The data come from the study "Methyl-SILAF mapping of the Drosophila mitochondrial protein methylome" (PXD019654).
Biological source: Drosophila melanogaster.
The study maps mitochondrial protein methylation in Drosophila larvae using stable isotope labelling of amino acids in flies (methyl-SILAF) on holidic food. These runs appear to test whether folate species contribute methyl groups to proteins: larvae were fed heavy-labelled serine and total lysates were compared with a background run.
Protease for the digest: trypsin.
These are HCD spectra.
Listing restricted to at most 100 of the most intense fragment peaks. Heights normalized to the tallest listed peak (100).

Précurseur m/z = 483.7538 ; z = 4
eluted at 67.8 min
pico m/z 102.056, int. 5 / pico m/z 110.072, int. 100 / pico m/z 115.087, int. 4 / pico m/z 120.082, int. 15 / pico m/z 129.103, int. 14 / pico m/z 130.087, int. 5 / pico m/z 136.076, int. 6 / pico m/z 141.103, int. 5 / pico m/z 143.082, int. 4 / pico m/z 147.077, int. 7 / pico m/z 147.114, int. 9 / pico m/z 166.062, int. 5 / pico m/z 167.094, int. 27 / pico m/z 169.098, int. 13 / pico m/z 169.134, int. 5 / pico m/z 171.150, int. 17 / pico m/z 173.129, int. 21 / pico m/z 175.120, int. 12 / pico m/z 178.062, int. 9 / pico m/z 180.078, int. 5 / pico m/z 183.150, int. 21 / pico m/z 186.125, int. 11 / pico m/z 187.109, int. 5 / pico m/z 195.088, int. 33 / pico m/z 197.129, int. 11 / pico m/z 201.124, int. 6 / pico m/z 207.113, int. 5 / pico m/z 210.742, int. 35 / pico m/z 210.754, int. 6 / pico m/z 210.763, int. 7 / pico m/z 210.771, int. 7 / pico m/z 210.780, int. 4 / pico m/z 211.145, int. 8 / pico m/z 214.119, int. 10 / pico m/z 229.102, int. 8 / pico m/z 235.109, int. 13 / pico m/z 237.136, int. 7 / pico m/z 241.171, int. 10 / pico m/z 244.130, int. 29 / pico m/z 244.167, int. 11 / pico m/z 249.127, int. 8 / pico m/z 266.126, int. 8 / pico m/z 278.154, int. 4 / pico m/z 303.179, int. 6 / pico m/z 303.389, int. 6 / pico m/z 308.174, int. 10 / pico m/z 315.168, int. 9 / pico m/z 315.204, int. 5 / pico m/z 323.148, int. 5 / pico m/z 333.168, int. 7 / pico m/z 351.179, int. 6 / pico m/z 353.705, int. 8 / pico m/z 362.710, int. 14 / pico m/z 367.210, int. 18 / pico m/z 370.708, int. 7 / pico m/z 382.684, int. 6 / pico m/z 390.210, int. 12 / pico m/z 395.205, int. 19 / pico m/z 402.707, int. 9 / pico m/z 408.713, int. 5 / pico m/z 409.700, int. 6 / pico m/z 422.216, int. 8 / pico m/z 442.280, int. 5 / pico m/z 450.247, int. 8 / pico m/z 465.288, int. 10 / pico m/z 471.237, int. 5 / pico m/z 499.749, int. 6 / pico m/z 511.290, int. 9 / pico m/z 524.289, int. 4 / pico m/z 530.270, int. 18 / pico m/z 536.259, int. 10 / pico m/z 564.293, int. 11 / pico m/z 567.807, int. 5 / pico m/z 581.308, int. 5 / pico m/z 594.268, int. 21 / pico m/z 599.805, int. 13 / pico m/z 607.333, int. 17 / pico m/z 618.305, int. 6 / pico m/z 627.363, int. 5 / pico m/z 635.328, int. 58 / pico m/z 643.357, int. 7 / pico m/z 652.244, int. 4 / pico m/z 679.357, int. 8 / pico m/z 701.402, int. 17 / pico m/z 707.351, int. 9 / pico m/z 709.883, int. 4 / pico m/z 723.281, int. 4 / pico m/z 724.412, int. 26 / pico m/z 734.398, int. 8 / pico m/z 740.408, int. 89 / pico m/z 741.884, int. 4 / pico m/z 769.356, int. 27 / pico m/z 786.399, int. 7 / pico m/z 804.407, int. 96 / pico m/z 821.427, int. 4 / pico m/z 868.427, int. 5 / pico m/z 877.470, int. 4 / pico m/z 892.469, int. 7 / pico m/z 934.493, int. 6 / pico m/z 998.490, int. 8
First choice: VNVHGGAVSIGHPIGM[+15.9949]SGAR (confidence 99%)
Mods: oxidation on M16
Formula: C81H134N28O25S
Precursor error: +3.4 ppm
Share of listed intensity explained: 49%
Bonds covered: 14 of 19
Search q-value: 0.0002
Protein: Acetyl-CoA acetyltransferase 1, isoform A (Acat1, Q9W3N9)
Protein's organism: Drosophila melanogaster
Measured neutral mass: 1930.986 Da
Residues whose order the peaks leave open: V1-N2, V3-H4, G15-M16, G18-A19
Peak annotations:
H immonium 110.07
y8 804.41
y8-CH4SO 740.41
b7 635.33
y6 594.27
internal SIGH 395.21
y6-CH4SO 530.27
a7 607.33
y12²⁺ 599.81
y4 390.21
y1 175.12
b6 564.29
a2 186.13
b2 214.12
internal IGH 308.17
y7 707.35
y8²⁺ 402.71
internal GAVS 315.17
b8 734.40
b4 450.25
y10 998.49
y8-CH4SO²⁺ 370.71
y7-CH4SO 643.36
y8-H2O 786.40
internal NVH 351.18
y3 303.18
y10²⁺ 499.75
b7-NH3 618.31
y10-CH4SO 934.49
internal HGGA 323.15
y9²⁺ 471.24
y12-CH4SO²⁺ 567.81
y16-CH4SO²⁺ 709.88
y9-CH4SO 877.47
b9 821.43
y16²⁺ 741.88